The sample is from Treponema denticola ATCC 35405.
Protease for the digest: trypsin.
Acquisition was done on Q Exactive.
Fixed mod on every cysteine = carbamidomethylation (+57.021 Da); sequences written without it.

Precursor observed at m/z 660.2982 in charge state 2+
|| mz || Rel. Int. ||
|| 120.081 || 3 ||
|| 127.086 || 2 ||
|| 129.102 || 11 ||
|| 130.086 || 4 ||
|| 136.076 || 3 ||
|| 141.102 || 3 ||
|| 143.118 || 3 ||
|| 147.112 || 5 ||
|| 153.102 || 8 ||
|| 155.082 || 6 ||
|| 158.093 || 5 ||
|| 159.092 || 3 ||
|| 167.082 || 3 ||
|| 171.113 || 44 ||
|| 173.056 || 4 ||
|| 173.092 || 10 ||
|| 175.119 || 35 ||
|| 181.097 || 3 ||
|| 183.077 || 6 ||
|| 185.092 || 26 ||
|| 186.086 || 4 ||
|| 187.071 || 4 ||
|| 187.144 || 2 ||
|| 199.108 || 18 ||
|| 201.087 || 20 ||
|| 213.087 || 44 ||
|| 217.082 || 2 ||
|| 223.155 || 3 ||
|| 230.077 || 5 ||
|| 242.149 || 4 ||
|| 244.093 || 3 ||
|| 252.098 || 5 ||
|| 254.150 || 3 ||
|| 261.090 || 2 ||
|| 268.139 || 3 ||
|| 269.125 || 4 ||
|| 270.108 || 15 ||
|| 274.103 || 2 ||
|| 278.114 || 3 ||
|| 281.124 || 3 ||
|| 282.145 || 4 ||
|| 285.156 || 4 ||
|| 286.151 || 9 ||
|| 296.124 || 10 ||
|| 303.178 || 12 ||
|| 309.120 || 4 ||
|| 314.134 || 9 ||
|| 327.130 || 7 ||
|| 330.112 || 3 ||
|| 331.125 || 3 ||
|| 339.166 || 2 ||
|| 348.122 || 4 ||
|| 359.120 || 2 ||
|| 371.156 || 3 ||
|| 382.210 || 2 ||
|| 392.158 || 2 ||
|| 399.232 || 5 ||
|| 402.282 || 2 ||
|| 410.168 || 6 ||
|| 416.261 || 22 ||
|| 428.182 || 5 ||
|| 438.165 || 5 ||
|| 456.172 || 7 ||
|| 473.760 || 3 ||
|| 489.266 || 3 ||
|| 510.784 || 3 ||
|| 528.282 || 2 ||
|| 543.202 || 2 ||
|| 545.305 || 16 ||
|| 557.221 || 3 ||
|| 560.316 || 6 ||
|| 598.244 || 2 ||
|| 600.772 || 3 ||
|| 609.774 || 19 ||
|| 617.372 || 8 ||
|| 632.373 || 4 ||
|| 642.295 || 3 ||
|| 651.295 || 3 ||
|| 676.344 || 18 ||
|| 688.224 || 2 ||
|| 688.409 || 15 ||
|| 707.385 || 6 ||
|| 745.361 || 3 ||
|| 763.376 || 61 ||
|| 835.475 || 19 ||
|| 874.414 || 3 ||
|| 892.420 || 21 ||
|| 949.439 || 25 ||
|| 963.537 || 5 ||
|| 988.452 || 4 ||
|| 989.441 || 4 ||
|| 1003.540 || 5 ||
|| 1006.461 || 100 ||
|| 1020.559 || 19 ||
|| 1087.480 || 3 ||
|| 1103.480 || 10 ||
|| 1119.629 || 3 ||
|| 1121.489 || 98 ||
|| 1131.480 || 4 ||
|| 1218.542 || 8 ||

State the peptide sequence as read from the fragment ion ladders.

With a charge of 2+, the precursor at m/z 660.2982 amounts to 1318.582 Da as a neutral molecule.

Beginning at water plus a proton (19.018), read the y ions from the C-terminus:
y1 175.119: +156.101 = R
y2 303.178: +128.059 = Q
y3 416.261: +113.083 = L/I
y4 545.305: +129.044 = E
y5 676.344: +131.039 = M
y6 763.376: +87.032 = S
y7 892.420: +129.044 = E
y8 949.439: +57.019 = G
y9 1006.461: +57.022 = G
y10 1121.489: +115.028 = D
y11 1218.542: +97.053 = P
From: last y ion; to: whole peptide (MH+); difference: 101.05 = T

b-ion series, N-terminus onward, starting at 1.007 (a proton):
b2 199.108: +198.101 = a gap consistent with P + T
b3 314.134: +115.026 = D
b4 371.156: +57.022 = G
b5 428.182: +57.026 = G
b6 557.221: +129.039 = E

The peptide in the match is TPDGGESMELQR, at 1318.582 Da by calculation. These steps cannot tell L from I.

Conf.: 0.99
Marked peaks: 158.09 is y1-NH3; 171.11 is a2; 173.06 is int(DG); 175.12 is y1; 181.10 is b2-H2O; 185.09 is int(PD-CO); 187.07 is int(GE); 199.11 is b2; 213.09 is int(PD); 217.08 is int(ES); 230.08 is int(DGG); 242.15 is int(LQ); 244.09 is int(GGE); 261.09 is int(ME); 270.11 is int(PDG); 274.10 is int(GES); 286.15 is y2-NH3; 296.12 is b3-H2O; 303.18 is y2; 314.13 is b3; 327.13 is int(PDGG); 330.11 is int(ESM-H2O); 331.13 is int(GGES); 348.12 is int(ESM); 359.12 is int(DGGE); 371.16 is b4; 399.23 is y3-NH3; 410.17 is b5-H2O; 416.26 is y3; 428.18 is b5; 456.17 is int(PDGGE); 528.28 is y4-NH3; 543.20 is int(PDGGES); 545.31 is y4; 557.22 is b6; 600.77 is y11-H2O++; 609.77 is y11++; 651.30 is parent-H2O++; 676.34 is y5; 745.36 is y6-H2O; 763.38 is y6; 874.41 is y7-H2O; 892.42 is y7; 949.44 is y8; 988.45 is y9-H2O; 989.44 is y9-NH3; 1006.46 is y9; 1103.48 is y10-H2O; 1121.49 is y10; 1218.54 is y11